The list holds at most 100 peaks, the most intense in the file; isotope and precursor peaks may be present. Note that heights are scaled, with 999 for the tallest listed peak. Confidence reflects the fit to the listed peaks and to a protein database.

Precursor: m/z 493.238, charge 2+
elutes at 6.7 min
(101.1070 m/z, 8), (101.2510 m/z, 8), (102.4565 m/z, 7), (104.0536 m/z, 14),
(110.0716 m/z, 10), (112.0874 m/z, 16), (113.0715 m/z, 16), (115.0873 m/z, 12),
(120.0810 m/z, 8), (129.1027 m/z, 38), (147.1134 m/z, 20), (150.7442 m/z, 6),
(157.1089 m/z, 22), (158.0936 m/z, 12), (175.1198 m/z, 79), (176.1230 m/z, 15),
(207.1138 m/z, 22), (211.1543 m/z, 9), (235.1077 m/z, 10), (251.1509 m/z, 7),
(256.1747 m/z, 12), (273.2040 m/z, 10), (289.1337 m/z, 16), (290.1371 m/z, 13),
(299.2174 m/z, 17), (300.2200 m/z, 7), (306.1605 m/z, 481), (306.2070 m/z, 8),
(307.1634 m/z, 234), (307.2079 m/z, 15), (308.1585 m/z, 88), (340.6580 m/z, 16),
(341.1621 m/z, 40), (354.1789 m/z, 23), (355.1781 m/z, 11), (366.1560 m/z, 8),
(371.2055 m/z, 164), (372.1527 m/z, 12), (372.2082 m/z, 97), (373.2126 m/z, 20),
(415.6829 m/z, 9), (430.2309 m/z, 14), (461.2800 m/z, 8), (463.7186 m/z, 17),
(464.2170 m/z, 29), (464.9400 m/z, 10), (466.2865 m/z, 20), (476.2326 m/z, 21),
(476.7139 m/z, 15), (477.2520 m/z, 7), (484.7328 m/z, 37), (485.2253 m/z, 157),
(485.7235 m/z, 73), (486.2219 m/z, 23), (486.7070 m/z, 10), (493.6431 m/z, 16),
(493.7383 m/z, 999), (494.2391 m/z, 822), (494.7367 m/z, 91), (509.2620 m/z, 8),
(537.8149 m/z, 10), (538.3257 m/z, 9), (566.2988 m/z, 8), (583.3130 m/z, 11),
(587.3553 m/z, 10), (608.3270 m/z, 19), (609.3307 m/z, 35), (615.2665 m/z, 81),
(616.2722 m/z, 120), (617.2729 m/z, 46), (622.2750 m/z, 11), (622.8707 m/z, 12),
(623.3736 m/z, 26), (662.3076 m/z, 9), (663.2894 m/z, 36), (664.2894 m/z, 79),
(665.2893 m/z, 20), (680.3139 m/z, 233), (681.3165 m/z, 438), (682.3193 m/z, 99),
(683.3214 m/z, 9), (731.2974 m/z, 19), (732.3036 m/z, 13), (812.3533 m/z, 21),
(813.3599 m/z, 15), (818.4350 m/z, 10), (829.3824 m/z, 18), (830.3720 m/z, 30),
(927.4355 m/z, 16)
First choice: RVDHGDMR (90%)
Mods: none
Chemical formula: C38H64N16O13S
Theoretical neutral mass: 984.4559 Da
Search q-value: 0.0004
Protein's organism: Nitratidesulfovibrio vulgaris
Neutral mass: 984.461 Da
Stretches of unproven order: R1-V2, H4-D6
Assigned peaks: 175.1198 -> y1 +R | 306.1605 -> y2 +M | 615.2665 -> y5 +HGD | 256.1747 -> b2 +RV | 371.2055 -> b3 +D | 680.3139 -> b6 +HGD | 340.6580 -> b6^2 | 157.1089 -> y1-H2O | 158.0936 -> y1-NH3 | 289.1337 -> y2-NH3 | 354.1789 -> b3-NH3 | 662.3076 -> b6-H2O | 663.2894 -> b6-NH3 | 104.0536 -> immonium M | 110.0716 -> immonium H | 112.0874 -> immonium R-NH3 | 176.1230 -> y1 M+1 | 307.1634 -> y2 M+1

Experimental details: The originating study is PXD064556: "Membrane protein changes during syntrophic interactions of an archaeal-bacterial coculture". Species listed for the study: Nitratidesulfovibrio vulgaris str. Hildenborough and Methanococcus maripaludis S2. The sample: material: whole cells; medium: CCMA medium, anaerobic, 37 °C; time: stationary phase. Protease used: trypsin. Instrument: Orbitrap Exploris 480 (fragmentation by HCD).